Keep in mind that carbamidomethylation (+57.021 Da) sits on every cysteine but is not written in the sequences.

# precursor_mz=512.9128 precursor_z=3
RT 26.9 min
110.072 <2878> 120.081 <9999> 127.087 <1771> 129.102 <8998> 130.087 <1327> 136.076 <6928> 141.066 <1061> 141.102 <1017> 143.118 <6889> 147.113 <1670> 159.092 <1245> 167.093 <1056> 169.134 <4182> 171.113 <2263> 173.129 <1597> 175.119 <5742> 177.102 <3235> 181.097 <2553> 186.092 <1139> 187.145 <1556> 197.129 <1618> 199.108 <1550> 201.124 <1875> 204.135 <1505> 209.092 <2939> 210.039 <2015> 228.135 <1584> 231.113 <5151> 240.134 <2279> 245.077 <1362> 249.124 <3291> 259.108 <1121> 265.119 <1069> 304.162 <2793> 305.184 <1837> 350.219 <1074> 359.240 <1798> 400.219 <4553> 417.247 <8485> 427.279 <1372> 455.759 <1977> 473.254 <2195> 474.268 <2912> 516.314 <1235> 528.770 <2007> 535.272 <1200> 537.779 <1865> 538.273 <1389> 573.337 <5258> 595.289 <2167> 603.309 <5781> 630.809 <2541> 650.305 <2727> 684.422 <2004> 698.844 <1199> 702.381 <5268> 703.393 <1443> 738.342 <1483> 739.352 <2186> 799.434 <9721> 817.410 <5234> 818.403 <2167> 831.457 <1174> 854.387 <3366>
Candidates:
1. EFADEKDEGVLER, probability 0.99
Modified residues: none
Molecular formula: C65H101N17O26
Calculated mass: 1535.7104 Da
Matched intensity: 34%
Bond coverage: 11 of 12
Precursor neutral mass: 1535.717 Da
Fragment ions:
120.081 imm F
417.247 y3
175.119 y1
702.381 y6
573.337 y5
817.410 y7
400.219 y3-NH3
249.124 a2
304.162 y2
630.809 y11++
473.254 y8++
595.289 y10++
528.770 y9-H2O++
537.779 y9++
516.314 y4
259.108 b2-H2O

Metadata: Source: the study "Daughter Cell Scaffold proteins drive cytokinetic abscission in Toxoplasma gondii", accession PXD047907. The sample was taken from Toxoplasma gondii GT1. Recorded for this sample: material: tachyzoites. Proteolysis was carried out with trypsin. Instrument: Q Exactive.